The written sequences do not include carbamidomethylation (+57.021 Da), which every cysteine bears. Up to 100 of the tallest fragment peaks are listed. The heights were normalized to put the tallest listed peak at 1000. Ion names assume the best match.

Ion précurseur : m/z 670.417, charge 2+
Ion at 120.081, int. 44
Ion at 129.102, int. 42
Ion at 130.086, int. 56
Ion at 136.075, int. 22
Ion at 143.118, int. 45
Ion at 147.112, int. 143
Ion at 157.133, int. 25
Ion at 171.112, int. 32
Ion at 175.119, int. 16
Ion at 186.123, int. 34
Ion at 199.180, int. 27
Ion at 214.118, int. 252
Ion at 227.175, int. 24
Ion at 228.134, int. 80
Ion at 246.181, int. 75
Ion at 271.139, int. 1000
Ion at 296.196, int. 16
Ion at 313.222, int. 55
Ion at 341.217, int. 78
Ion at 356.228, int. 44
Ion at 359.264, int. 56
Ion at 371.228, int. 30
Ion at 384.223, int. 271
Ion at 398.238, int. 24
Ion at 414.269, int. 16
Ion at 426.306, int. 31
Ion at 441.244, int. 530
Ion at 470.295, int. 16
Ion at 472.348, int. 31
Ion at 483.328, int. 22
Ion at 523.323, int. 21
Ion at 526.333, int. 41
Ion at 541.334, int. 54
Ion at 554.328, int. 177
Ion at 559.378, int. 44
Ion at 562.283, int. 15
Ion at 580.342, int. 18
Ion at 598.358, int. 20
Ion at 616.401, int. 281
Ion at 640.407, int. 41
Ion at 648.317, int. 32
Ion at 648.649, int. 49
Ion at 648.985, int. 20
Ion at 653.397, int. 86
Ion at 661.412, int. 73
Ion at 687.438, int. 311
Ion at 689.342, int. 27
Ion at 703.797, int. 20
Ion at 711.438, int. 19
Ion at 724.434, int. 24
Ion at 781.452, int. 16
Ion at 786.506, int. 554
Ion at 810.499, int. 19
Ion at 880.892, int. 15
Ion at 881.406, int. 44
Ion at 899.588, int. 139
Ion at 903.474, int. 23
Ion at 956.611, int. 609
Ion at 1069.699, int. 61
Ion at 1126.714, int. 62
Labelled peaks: {"y1 +K": 147.112, "y2 +V": 246.181, "y3 +L": 359.264, "y4 +L": 472.348, "y5 +S": 559.378, "y6 +G": 616.401, "y7 +A": 687.438, "y8 +V": 786.506, "y9 +I": 899.588, "y10 +G": 956.611, "y11 +L": 1069.699, "y12 +G": 1126.714, "b2 +(+43.01)-GL": 214.118, "b3 +G": 271.139, "b4 +L": 384.223, "b5 +G": 441.244, "b6 +I": 554.328, "b7 +V": 653.397, "b8 +A": 724.434, "b9 +G": 781.452, "y1-H2O": 129.102, "y1-NH3": 130.086, "y10-NH3++": 470.295, "a2": 186.123, "a4": 356.228, "a6": 526.333, "precursor-H2O++": 661.412, "int LG-CO": 143.118, "int LG": 171.112, "int LL-CO": 199.180, "int LL": 227.175, "int GLG": 228.134, "int LGLG": 341.217, "int GSLL": 371.228}
Putative peptide: (+43.01)-GLGLGIVAGSLLVK
Assignment confidence: very strong
Mods: carbamylation on the N-terminus
Chemical formula: C61H110N16O17
Monoisotopic mass: 1338.8235 Da
Explained intensity: 88%
Protein's organism: Homo sapiens
Precursor neutral mass: 1338.819 Da
Residues the ladder does not order: G1-L2

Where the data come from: The analysed material came from Homo sapiens. Experimental condition: material: cell line; strain: 59M. The digesting enzyme was trypsin. Fragmentation mode: HCD.